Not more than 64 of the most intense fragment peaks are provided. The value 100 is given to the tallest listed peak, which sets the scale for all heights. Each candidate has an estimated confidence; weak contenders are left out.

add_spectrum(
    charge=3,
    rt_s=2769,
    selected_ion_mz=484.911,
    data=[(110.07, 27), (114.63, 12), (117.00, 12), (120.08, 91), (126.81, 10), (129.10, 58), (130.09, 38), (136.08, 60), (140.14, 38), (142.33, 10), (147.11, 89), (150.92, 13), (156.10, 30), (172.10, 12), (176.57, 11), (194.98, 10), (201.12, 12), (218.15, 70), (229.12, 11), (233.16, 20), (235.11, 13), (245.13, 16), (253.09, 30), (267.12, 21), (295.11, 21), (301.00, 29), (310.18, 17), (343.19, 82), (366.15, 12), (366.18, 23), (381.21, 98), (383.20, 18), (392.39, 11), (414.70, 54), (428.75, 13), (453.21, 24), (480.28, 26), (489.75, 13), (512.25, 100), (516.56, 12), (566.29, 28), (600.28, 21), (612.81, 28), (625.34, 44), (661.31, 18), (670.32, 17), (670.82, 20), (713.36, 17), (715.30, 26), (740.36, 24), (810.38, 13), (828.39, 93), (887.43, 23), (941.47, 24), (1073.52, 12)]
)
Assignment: LDHK(+72.02)FDLMYAK 0.90
Monoisotopic mass: 1451.7119 Da; Intensity explained: 74%; Bonds covered: 10 of 10; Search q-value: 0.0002
Ions assigned: 110.07 H immonium | 120.08 F immonium | 129.10 y1-H2O | 130.09 y1-NH3 | 136.08 Y immonium | 147.11 y1 | 201.12 a2 | 218.15 y2 | 229.12 b2 | 235.11 internal-YA | 245.13 internal-LM | 253.09 internal-DH | 267.12 internal-MY-CO | 295.11 internal-MY | 366.15 internal-MYA | 366.18 b3 | 381.21 y3 | 414.70 b6 2+ | 453.21 internal-DHK(+72.02) | 512.25 y4 | 566.29 b4 | 600.28 internal-DHK(+72.02)F | 612.81 y9 2+ | 625.34 y5 | 661.31 y10-H2O 2+ | 670.32 y10 2+ | 670.82 y10 2+ isotope | 713.36 b5 | 740.36 y6 | 810.38 b6-H2O | 828.39 b6 | 887.43 y7 | 941.47 b7

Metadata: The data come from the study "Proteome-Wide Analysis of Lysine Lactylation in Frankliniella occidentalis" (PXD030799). Organism: Frankliniella sp. BIOUG14947-G11. Conditions of this sample: material: whole insect; extract: anti-lactyllysine immunoaffinity enrichment. The proteins were cleaved with trypsin. Run on Q Exactive HF, fragmented with HCD.